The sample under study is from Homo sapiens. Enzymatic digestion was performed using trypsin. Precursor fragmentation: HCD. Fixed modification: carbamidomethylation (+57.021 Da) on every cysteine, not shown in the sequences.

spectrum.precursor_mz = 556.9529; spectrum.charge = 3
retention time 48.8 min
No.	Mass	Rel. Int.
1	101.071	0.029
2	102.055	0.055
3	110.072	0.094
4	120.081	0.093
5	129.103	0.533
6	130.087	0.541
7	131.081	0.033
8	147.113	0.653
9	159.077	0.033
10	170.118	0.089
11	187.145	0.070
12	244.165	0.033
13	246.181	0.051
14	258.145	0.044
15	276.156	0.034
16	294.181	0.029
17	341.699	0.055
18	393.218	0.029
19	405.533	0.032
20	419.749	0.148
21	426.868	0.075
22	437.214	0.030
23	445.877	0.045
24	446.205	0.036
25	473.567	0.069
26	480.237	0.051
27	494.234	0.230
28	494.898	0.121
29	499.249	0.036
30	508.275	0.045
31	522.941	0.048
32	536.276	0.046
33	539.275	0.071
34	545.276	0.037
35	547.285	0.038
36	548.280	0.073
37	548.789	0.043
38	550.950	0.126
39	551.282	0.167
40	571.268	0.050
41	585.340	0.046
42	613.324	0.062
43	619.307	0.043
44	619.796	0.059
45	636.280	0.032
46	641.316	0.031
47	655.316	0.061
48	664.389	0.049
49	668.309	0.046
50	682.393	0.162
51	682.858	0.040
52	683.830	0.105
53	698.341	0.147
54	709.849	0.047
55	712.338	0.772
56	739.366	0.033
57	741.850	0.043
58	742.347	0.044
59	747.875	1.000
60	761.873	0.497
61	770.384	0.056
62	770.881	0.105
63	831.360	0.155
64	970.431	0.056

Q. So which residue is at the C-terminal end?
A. It is lysine (K).

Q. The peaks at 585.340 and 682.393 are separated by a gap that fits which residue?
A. A residue mass of 97.053, that of proline (P), matches the observed gap of 97.053.

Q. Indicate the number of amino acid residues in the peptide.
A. The peptide has 17 residues.

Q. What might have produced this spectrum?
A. (ac)-SGTRASNDRPPGAGGVK (confidence 99%)

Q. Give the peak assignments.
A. 102.055: a1; 129.103: y1-H2O; 130.087: y1-NH3; 147.113: y1; 159.077: a2; 246.181: y2; 341.699: y8++; 419.749: y9++; 437.214: int PPGAGG; 494.234: b9++; 550.950: prec-H2O+++; 551.282: prec-NH3+++; 585.340: y7; 613.324: y13++; 619.796: b12++; 655.316: b13++; 682.393: y8; 682.858: y14-NH3++; 683.830: b14++; 712.338: b15++; 761.873: b16++; 831.360: b8; 970.431: b9-NH3

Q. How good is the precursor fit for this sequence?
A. Calculated m/z: 556.9519; error: +1.8 ppm.

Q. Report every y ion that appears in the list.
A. y1, y2, y7, y8, y9 and y13.